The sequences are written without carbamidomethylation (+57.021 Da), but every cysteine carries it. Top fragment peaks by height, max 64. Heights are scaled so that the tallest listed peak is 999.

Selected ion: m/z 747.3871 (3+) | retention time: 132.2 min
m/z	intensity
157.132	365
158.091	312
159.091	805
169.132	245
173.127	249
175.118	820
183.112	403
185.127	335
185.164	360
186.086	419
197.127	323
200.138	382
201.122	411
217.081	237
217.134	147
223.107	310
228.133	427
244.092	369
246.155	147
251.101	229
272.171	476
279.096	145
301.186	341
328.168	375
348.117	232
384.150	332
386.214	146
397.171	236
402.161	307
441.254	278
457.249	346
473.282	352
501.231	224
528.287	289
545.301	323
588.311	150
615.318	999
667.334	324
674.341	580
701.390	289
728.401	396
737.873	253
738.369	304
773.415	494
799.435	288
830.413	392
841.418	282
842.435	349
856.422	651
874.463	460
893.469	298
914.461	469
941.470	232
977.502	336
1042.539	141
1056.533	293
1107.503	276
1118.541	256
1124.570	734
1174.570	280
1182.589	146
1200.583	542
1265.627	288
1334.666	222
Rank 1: NASEVPMVLVGTQDAISAANPR
Estimated probability: 90%
Elemental formula: C94H158N28O33S; Calculated monoisotopic mass: 2239.1267 Da; Precursor mass error: +5.7 ppm; Cleavages seen: 14 of 21; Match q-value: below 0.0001; Protein: Arf-GAP with GTPase, ANK repeat and PH domain-containing protein 3 (Agap3, Q8VHH5)
Peak annotations: 158.091 is a2 | 175.118 is y1 | 186.086 is b2 | 272.171 is y2 | 328.168 is internal VPM | 384.150 is b4-H2O | 386.214 is y3 | 402.161 is b4 | 441.254 is internal PMVL | 457.249 is y4 | 501.231 is b5 | 528.287 is y5 | 615.318 is y6 | 728.401 is y7 | 799.435 is y8 | 914.461 is y9 | 941.470 is b9 | 1182.589 is y12-H2O | 1200.583 is y12

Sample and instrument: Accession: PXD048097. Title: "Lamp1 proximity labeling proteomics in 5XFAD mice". In terms of species, the sample is from Mus musculus. Sample conditions: treatment: proximity labeling with Lamp1 bait. Proteins were proteolysed with trypsin. For these measurements the instrument was Q Exactive and fragmentation was done by HCD.